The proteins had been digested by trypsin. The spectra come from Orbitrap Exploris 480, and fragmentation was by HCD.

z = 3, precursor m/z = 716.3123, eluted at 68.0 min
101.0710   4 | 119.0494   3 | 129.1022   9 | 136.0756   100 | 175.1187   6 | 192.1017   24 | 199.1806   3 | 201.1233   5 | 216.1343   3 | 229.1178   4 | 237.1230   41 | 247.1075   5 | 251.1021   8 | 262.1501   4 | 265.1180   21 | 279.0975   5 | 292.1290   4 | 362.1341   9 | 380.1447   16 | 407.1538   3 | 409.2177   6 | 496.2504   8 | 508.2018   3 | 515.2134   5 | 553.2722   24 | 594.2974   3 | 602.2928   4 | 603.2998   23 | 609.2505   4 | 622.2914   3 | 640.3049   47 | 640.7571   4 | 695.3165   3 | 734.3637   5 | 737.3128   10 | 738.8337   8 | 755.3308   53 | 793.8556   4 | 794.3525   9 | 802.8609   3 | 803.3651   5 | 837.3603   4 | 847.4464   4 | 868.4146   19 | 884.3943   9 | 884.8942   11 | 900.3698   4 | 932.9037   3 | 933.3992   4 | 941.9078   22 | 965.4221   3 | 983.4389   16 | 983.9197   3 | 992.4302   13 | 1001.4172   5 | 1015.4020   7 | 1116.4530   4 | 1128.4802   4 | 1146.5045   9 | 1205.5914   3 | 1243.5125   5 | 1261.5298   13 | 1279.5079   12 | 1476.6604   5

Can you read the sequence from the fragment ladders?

The neutral mass of the precursor (m/z 716.3123, 3+) is 2145.915 Da.

From the C-terminus, the y series, with water plus one proton (19.018) as its origin:
y1 175.1187: +156.1009 = R
y2 262.1501: +87.0314 = S
y3 409.2177: +147.0676 = F
y4 496.2504: +87.0327 = S
y5 553.2722: +57.0218 = G
y6 640.3049: +87.0327 = S
y7 755.3308: +115.0259 = D
y8 868.4146: +113.0838 = L/I
y9 983.4389: +115.0243 = D
y10 1146.5045: +163.0656 = Y
y11 1261.5298: +115.0253 = D
y13 1476.6604: +215.1306 = a gap, perhaps K + S
End of the y ladder to MH+: 670.26 = an unread stretch

Stepping through the b ions from the N-terminus, beginning from a proton (1.007):
b2 265.1180: +264.1107 = a gap, perhaps T + Y
b3 380.1447: +115.0267 = D
b ion 1001.4172: +621.2725 = an unread stretch
b ion 1279.5079: +278.0907 = a gap, perhaps D + Y, or F + M, or M + M(+15.99)

b 380.1447 plus y 1476.6604 differs from the neutral mass plus two protons by 291.12 = a gap, perhaps Q + Y

These steps get as far as (264.1107 Da)D(291.12 Da)(215.1306 Da)DYDLDSGSFSR, leaving the gaps open. Each L may be isoleucine.

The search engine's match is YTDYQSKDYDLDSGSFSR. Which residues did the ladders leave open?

YT accounts for the 264.1107 gap (calc. 264.111).
YQ accounts for the 291.12 gap (calc. 291.122).
SK accounts for the 215.1306 gap (calc. 215.127).
Peptide mass: 2145.913 Da (calculated).

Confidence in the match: high, 99%
Fragment annotation: imm. Q at 101.0710 | imm. Y at 136.0756 | y1 at 175.1187 | int(DL-CO) at 201.1233 | int(SK) at 216.1343 | int(DL) at 229.1178 | a2 at 237.1230 | b2-H2O at 247.1075 | int(DY-CO) at 251.1021 | y2 at 262.1501 | b2 at 265.1180 | int(DY) at 279.0975 | int(YQ) at 292.1290 | b3-H2O at 362.1341 | b3 at 380.1447 | int(DYQ) at 407.1538 | y3 at 409.2177 | y4 at 496.2504 | int(TDYQ) at 508.2018 | y5 at 553.2722 | y6-H2O at 622.2914 | y6 at 640.3049 | y12 2+ at 695.3165 | y7-H2O at 737.3128 | y13 2+ at 738.8337 | y7 at 755.3308 | y14-H2O 2+ at 793.8556 | y14-NH3 2+ at 794.3525 | y14 2+ at 802.8609 | y14 2+ isotope at 803.3651 | y8 at 868.4146 | y15 2+ at 884.3943 | y15 2+ isotope at 884.8942 | y16-H2O 2+ at 932.9037 | y16-NH3 2+ at 933.3992 | y16 2+ at 941.9078 | y9-H2O at 965.4221 | y9 at 983.4389 | y17-NH3 2+ at 983.9197 | y17 2+ at 992.4302 | b8 at 1001.4172 | y10 at 1146.5045 | y11-H2O at 1243.5125 | y11 at 1261.5298 | b10 at 1279.5079 | y13 at 1476.6604